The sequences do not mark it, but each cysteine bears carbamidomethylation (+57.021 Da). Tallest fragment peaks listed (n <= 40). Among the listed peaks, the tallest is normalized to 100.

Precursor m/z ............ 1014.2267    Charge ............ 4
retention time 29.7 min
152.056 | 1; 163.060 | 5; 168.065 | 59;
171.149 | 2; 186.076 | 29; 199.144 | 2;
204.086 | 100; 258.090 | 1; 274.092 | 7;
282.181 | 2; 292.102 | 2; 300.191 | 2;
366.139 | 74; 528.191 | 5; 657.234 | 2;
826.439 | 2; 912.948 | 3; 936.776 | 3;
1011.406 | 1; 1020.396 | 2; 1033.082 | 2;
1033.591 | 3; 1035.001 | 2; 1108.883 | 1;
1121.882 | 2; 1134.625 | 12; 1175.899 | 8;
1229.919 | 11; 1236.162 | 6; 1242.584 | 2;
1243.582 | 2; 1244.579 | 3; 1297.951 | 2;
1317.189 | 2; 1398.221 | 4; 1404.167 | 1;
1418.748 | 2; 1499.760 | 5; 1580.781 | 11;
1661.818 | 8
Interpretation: unknown

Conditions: Digest: trypsin. The fragmentation method was HCD.